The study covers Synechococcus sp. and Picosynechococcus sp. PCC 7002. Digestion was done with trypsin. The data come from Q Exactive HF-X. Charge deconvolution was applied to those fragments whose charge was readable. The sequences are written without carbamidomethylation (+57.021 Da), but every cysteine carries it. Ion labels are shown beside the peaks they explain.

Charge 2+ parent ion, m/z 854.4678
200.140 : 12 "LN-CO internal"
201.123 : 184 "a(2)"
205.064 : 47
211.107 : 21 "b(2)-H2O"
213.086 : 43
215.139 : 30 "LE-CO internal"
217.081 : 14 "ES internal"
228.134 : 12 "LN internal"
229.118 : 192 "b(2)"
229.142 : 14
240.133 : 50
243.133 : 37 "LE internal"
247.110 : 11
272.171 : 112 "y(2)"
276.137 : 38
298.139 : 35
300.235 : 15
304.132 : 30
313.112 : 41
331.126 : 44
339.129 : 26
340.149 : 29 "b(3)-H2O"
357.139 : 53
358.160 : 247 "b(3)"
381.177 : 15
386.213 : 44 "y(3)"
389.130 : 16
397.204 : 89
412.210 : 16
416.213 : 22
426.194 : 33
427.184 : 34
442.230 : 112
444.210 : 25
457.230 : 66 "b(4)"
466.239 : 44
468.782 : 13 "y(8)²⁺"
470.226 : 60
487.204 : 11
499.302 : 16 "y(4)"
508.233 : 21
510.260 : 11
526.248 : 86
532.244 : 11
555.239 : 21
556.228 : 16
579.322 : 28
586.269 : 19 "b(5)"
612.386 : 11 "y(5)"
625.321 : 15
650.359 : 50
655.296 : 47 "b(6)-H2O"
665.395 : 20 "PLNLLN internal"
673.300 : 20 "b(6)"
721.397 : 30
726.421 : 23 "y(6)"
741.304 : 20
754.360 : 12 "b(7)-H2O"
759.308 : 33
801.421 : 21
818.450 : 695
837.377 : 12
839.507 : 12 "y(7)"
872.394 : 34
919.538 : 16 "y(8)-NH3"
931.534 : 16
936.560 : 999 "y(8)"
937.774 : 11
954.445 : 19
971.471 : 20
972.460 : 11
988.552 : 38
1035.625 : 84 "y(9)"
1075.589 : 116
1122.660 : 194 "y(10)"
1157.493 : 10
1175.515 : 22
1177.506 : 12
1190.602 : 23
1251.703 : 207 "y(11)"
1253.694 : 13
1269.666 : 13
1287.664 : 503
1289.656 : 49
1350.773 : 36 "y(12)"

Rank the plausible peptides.
DLEVESVPLNLLNPR
How sure: secure

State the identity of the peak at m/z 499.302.
Peak at m/z 499.302, assigned y(4): the last 4 residues (LNPR), charge 1+.

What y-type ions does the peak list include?
y2, y3, y4, y5, y6, y7, y8, y9, y10, y11 and y12.

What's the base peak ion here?
m/z 936.560 is y(8): the last 8 residues (PLNLLNPR), charge 1+.

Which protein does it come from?
Biotin synthase (bioB, B1XNE1, Picosynechococcus sp.), residues 256 to 270.